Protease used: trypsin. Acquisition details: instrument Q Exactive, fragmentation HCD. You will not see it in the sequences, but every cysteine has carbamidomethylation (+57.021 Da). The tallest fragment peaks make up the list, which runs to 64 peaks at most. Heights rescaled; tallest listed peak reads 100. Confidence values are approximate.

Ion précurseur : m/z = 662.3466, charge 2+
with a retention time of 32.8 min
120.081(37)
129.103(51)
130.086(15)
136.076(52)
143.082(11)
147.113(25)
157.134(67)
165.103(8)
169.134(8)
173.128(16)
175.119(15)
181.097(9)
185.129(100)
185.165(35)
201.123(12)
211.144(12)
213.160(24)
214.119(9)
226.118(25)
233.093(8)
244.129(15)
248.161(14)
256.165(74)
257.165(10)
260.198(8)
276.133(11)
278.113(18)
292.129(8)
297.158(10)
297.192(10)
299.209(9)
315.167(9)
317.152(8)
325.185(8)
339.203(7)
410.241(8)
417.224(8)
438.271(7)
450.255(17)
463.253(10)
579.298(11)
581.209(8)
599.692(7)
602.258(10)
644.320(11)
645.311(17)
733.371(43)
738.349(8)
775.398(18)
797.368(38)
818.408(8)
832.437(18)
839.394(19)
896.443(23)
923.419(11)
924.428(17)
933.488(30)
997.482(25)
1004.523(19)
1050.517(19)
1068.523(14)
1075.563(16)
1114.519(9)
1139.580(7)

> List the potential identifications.
LAAATVAM[Oxidation]ETTTK (very high, 99%)

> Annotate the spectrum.
147.113 y1, 248.161 y2, 450.255 y4, 579.298 y5, 797.368 y7, 896.443 y8, 997.482 y9, 1068.523 y10, 185.129 b2, 256.165 b3, 129.103 y1-H2O, 130.086 y1-NH3, 733.371 y7-CH4SO, 832.437 y8-CH4SO, 933.488 y9-CH4SO, 1004.523 y10-CH4SO, 1050.517 y10-H2O, 1075.563 y11-CH4SO, 410.241 b5-H2O, 157.134 a2, 214.119 internal AAA, 226.118 internal AAT-H2O, 244.129 internal AAT, 315.167 internal AAAT